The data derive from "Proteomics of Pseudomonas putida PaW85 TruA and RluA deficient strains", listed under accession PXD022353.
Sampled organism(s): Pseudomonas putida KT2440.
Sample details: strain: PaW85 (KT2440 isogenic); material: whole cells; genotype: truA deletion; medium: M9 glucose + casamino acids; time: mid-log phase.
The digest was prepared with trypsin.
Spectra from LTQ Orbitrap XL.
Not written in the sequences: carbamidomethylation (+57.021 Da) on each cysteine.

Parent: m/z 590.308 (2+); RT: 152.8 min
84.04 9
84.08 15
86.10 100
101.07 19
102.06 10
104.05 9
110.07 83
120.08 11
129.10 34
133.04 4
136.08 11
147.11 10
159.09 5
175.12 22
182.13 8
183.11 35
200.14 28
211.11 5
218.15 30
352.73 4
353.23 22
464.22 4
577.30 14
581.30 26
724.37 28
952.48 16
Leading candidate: QVEVFLMDAK
How sure: secure
Lower-ranked matches: none
Modified residues: none
Intensity explained: 65%
Bonds covered: 6 of 9
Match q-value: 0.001
From protein: Mechanosensitive channel protein, intermediate (Smaller, MscS-like) conductance, K+ efflux (kefA, Q88CW3)
Position in protein: 1073-1082
Precursor neutral mass: 1178.601 Da
Residues whose order the peaks leave open: Q1-V2, E3-V4, M7-D8
Identified fragments: {"y1": 147.11, "y2": 218.15, "y4": 464.22, "y5": 577.30, "y6": 724.37, "y8": 952.48, "y1-H2O": 129.10, "b2-NH3": 211.11, "a1": 101.07, "a2": 200.14, "prec-H2O++": 581.30, "imm E-H2O": 84.04, "imm K-NH3": 84.08, "imm L/I": 86.10, "imm E": 102.06, "imm M": 104.05, "imm F": 120.08}